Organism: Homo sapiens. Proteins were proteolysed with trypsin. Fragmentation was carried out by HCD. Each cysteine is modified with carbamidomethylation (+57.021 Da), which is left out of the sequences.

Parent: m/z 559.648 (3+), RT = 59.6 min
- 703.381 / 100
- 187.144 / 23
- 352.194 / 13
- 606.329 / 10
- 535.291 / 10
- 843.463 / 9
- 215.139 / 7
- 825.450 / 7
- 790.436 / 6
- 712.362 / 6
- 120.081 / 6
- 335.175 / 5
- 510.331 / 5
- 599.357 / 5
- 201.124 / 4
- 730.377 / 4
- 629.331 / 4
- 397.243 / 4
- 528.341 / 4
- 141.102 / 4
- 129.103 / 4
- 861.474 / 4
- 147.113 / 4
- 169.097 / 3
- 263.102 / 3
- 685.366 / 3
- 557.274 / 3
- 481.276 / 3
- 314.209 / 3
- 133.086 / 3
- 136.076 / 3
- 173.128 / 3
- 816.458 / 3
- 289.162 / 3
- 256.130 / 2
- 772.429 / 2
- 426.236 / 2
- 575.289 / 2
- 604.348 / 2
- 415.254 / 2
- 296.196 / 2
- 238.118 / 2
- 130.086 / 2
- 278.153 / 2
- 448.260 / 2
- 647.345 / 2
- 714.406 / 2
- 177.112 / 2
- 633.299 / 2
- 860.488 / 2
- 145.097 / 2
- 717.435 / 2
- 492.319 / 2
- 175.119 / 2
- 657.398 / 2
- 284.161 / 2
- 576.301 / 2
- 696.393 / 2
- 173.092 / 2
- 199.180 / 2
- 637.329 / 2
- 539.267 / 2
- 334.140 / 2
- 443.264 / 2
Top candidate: TISLLFN[+0.9840]AIPASLGMK (prob. 99%)
Mods: deamidation on N7 | Elemental formula: C77H129N17O22S | Calculated mass: 1675.9219 Da | Protein match: Hydroperoxide isomerase ALOXE3 (ALOXE3, Q9BYJ1) | Residues: 217-232 | Taxon: Homo sapiens
Explained peaks:
| m/z | ion |
|---|---|
| 120.081 | F immonium |
| 129.103 | y_1-H2O |
| 130.086 | y_1-NH3 |
| 141.102 | internal PA-CO |
| 147.113 | y_1 |
| 169.097 | internal PA |
| 173.128 | internal IS-CO |
| 187.144 | a_2 |
| 201.124 | internal IS |
| 215.139 | b_2 |
| 238.118 | internal PAS-H2O |
| 256.130 | internal PAS |
| 263.102 | internal FN[+0.9840] |
| 278.153 | y_2 |
| 284.161 | b_3-H2O |
| 296.196 | internal ISL-H2O |
| 314.209 | internal ISL |
| 334.140 | internal FN[+0.9840]A |
| 335.175 | y_3 |
| 352.194 | y_7++ |
| 397.243 | b_4-H2O |
| 415.254 | b_4 |
| 426.236 | internal PASLG |
| 448.260 | y_4 |
| 510.331 | b_5-H2O |
| 528.341 | b_5 |
| 535.291 | y_5 |
| 557.274 | internal PASLGM |
| 606.329 | y_6 |
| 657.398 | b_6-H2O |
| 685.366 | y_7-H2O |
| 703.381 | y_7 |
| 772.429 | b_7-H2O |
| 790.436 | b_7 |
| 816.458 | y_8 |
| 843.463 | b_8-H2O |
| 861.474 | b_8 |